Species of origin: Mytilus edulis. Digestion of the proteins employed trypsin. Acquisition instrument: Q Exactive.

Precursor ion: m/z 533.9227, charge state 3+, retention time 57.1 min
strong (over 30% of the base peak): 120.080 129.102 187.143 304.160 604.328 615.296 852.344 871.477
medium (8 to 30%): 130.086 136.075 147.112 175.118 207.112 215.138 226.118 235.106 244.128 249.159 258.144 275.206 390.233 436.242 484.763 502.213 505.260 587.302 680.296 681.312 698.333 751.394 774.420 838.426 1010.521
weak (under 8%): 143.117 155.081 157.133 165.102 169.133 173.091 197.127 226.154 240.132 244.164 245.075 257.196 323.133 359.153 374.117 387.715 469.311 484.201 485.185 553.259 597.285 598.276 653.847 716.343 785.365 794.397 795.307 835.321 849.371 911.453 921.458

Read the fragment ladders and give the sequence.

From precursor m/z 533.9227 and charge 3+, the neutral mass comes to 1598.746 Da.

For the y series, read from the C-terminus and start from water plus a proton (19.018):
y1 147.112: +128.094 = K
y2 275.206: +128.094 = K
y3 390.233: +115.027 = D
y4 505.260: +115.027 = D
y5 604.328: +99.068 = V
y6 751.394: +147.066 = F
y7 838.426: +87.032 = S
Spacing between the final y ion and MH+: 761.33 = residues not identified by this step

Beginning at a proton (1.007), read the b ions from the N-terminus:
b2 258.144: +257.137 = tentatively E + K, or R + T, order unknown
b4 502.213: +244.069 = tentatively D + E, or M(+15.99) + P, order unknown
b5 615.296: +113.083 = L/I
b7 849.371: +234.075 = tentatively M(+15.99) + S, order unknown

Between the cleavages of b 615.296 and y 838.426, by the precursor mass: 147.04 = M(+15.99)

Putting the steps together: [gap 257.137][gap 244.069]LM[Oxidation]SFVDDKK. This is not a full sequence. L stands for leucine or isoleucine, which have the same mass.

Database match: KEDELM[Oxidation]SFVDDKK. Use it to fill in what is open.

KE weighs 257.138, for the gap of 257.137.
DE weighs 244.070, for the gap of 244.069.
Calculated mass 1598.750 Da; observed 1598.746 Da.

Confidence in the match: 0.99
Marked peaks: 120.080 = immonium F, 129.102 = y1-H2O, 130.086 = y1-NH3, 147.112 = y1, 240.132 = b2-H2O, 244.128 = y4-H2O^2, 257.196 = y2-H2O, 258.144 = b2, 275.206 = y2, 359.153 = int. DDK, 374.117 = int. EDE, 390.233 = y3, 484.201 = b4-H2O, 485.185 = b4-NH3, 502.213 = b4, 505.260 = y4, 587.302 = y5-NH3, 597.285 = b5-H2O, 598.276 = b5-NH3, 604.328 = y5, 615.296 = b5, 698.333 = b6-CH4SO, 751.394 = y6, 785.365 = b7-CH4SO, 838.426 = y7, 849.371 = b7, 921.458 = y8-CH4SO